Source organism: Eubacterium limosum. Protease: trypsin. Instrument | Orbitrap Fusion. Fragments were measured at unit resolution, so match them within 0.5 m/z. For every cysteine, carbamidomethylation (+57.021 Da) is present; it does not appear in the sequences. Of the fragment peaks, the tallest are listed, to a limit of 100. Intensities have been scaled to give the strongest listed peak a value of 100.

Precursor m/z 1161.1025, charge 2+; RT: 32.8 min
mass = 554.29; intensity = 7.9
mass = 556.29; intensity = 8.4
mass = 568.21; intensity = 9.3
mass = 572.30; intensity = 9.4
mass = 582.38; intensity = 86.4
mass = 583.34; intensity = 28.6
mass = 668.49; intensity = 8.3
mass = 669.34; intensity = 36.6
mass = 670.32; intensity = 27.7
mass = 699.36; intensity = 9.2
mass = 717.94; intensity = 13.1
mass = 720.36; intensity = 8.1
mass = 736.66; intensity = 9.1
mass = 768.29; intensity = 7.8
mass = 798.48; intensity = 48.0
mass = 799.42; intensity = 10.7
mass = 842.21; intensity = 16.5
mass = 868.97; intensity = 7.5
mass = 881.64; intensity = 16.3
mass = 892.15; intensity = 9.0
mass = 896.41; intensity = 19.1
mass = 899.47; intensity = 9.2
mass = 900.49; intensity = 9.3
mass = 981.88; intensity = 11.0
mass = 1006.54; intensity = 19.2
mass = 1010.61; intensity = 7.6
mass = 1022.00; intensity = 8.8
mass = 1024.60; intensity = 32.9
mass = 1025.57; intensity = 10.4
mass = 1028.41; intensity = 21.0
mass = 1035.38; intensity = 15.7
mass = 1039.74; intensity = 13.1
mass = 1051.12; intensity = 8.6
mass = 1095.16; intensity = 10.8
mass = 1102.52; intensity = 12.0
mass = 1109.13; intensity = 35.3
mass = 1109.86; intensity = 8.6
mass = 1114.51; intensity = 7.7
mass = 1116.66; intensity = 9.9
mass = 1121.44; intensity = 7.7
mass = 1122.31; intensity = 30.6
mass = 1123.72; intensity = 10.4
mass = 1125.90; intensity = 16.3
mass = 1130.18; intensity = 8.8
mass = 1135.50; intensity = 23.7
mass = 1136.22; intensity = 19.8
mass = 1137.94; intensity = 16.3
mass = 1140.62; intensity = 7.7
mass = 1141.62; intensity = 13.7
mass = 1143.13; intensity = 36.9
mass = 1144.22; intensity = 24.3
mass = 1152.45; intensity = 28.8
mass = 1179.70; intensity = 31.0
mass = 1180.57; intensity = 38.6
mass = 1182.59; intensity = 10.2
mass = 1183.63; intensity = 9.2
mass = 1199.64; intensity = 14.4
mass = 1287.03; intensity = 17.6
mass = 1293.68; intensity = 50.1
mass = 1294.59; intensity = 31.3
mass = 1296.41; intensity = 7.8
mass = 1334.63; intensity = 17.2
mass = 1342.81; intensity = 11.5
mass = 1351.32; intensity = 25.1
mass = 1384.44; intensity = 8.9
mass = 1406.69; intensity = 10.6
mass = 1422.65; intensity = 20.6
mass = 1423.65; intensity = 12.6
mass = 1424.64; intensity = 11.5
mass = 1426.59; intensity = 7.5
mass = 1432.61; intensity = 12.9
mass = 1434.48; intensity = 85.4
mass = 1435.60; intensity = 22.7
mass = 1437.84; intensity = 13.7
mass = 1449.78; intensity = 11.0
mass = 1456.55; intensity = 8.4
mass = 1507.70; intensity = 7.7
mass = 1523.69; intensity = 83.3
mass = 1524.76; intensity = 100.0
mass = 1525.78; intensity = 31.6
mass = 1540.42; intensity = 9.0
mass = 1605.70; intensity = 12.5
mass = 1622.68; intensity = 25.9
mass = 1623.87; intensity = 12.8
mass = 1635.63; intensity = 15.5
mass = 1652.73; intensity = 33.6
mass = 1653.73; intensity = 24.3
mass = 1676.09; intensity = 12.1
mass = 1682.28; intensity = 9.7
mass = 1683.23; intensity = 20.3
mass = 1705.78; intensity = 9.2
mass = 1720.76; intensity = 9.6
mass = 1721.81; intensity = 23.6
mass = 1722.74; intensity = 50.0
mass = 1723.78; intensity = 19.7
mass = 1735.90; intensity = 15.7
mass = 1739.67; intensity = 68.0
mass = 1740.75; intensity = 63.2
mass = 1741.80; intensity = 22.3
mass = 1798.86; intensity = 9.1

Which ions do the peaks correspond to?
582.38 → y5
1523.69 → y14
1739.67 → b16
1740.75 → b16 M+1
1293.68 → y12
1722.74 → b16-NH3
798.48 → b7
669.34 → y6
1652.73 → b15
1294.59 → y12 M+1
1179.70 → y11
1122.31 → y10
583.34 → y5 M+1
1622.68 → y15
1653.73 → b15 M+1
1721.81 → b16-H2O
1028.41 → b9
1422.65 → y13
1723.78 → b16-NH3 M+1
896.41 → y8
1735.90 → y16
1635.63 → b15-NH3
1199.64 → b11
1623.87 → y15 M+1
1423.65 → y13 M+1
799.42 → b7 M+1
1182.59 → b11-NH3
568.21 → b5-H2O
699.36 → b6
1183.63 → b11-NH3 M+1
899.47 → b8
1296.41 → b12
1114.51 → a10
1010.61 → b9-H2O

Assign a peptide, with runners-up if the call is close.
IEDDILVTENGPENLSPQIPK
Estimated probability: 0.99

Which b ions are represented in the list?
b6, b7, b8, b9, b11, b12, b15 and b16.

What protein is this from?
Xaa-Pro aminopeptidase (B2M23_14130, A0AAC9QV69), residues 379 to 399; it is shared, with other genes numbering 2.

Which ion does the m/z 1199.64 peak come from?
The peak at m/z 1199.64 is the ion b11, which here means the first 11 residues (IEDDILVTENG), charge 1+.